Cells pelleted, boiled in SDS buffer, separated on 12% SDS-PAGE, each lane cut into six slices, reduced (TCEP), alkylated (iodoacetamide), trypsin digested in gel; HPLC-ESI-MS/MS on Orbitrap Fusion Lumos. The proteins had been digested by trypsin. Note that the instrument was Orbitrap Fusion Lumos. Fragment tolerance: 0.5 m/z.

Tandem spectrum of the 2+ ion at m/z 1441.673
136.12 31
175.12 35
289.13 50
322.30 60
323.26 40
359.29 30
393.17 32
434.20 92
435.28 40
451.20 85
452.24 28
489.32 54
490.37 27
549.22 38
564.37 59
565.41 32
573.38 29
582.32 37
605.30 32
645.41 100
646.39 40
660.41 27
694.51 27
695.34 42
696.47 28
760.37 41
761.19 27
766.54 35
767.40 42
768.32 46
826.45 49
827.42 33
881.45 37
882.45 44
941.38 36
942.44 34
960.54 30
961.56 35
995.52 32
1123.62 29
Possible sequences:
* IAHELMADLEKETVDFVDNYDGTEK - probable, 90%
Formula: C125H192N30O46S; Calculated monoisotopic mass: 2881.3328 Da; Intensity explained: 40%; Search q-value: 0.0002; Precursor neutral mass: 2881.331 Da; Order not fixed by the main ion series: I1-H3, L9-E10, K11-V17, N19-Y20, G22-K25
Peak identities: 136.12: Y immonium; 322.30: b3+; 434.20: y4+; 451.20: b4+; 452.24: b4+ isotope; 549.22: y5+; 564.37: b5+; 695.34: b6+; 766.54: b7+; 826.45: y7+; 827.42: y7+ isotope; 881.45: b8+; 941.38: y8+; 1123.62: b10+